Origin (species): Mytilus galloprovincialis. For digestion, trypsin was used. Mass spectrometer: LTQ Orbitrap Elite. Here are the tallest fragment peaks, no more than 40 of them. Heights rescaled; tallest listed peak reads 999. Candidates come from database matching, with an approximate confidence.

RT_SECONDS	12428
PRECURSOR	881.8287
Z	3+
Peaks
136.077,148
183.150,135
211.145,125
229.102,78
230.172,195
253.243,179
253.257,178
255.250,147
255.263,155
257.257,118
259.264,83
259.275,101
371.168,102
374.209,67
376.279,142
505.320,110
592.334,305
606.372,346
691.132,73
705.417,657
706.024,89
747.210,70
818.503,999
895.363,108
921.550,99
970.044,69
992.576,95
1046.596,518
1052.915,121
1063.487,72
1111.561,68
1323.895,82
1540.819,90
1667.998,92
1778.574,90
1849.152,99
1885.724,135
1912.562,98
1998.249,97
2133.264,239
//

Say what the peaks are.
376.28  y1
505.32  y2
606.37  y3
921.55  y6
992.58  y7
970.04  y15 2+
592.33  b3
705.42  b4
818.50  b5
1046.60  b7
183.15  internal LP-CO
211.15  internal LP
229.10  internal PM
374.21  internal PIY
136.08  immonium Y
230.17  tag ion

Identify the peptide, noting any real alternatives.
{"[TMT6plex]-QSFILPMPIYTMATTITEK[TMT6plex]": "99%"}

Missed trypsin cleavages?
No site was missed.